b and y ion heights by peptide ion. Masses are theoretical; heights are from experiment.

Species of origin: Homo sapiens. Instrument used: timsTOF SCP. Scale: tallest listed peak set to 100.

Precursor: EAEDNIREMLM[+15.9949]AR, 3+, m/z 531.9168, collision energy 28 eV
393.191 34 y3
461.733 75 y7++
506.276 97 y4
518.276 49 y8++
575.297 69 y9++
632.810 91 y10++
697.332 100 y11++
732.850 36 y12++

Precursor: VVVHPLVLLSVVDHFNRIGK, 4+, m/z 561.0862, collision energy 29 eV
298.213 47 b3
317.218 90 y3
435.271 83 b4
436.248 64 y7++
473.319 56 y4
543.296 70 y9++
587.362 34 y5
592.830 64 y10++
628.410 6 b12++
636.346 63 y11++
645.408 54 b6
692.888 58 y12++
734.431 63 y6
744.477 19 b7
749.430 99 y13++
855.507 69 y15++
857.561 45 b8
871.490 26 y7
904.033 100 y16++
986.517 16 y8
1085.585 52 y9

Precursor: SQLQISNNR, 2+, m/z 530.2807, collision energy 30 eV
329.182 26 b3
403.205 38 y3
457.241 21 b4
490.237 100 y4
570.325 23 b5
603.321 100 y5
731.379 46 y6
844.464 30 y7

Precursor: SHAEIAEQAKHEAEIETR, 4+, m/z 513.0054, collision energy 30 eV
276.167 88 y2
296.135 100 b3
405.209 49 y3
425.178 46 b4
518.293 25 y4
538.262 52 b5
592.307 70 y10++
609.299 58 b6
647.336 58 y5
718.373 23 y6
847.416 44 y7
984.474 44 y8

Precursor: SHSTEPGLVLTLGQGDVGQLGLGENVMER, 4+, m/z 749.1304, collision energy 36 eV
454.727 100 b9++
511.269 69 b10++
534.270 43 y4
542.221 80 b5
777.356 69 y6
787.386 97 y15++
809.379 64 b8
908.447 78 b9
1004.483 42 y9

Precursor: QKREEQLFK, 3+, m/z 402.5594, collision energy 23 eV
294.181 56 y2
336.177 66 b5++
397.208 5 y6++
407.265 25 y3
456.749 58 b7++
475.259 60 y7++
530.283 65 b8++
539.306 100 y8++
542.305 26 b4
671.347 38 b5
799.406 67 b6

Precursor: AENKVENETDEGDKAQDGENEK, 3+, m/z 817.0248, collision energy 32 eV
443.225 62 b4
509.744 90 y9++
519.241 100 y4
660.289 87 y12++
785.379 77 b7
815.863 17 b15++
889.869 91 y16++
914.421 47 b8
937.406 83 b17++
954.391 77 y17++

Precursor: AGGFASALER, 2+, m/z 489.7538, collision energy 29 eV
304.162 46 y2
333.156 10 b4
404.193 33 b5
417.246 40 y3
488.283 45 y4
491.225 31 b6
575.315 100 y5
646.352 88 y6
793.420 39 y7
850.442 28 y8
907.463 11 y9

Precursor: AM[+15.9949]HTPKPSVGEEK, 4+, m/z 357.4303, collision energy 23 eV
276.155 100 y2
356.139 44 b3
405.198 60 y3
433.713 93 b8++
437.237 34 y8++
457.186 37 b4
462.219 69 y4
554.239 26 b5
745.373 36 y7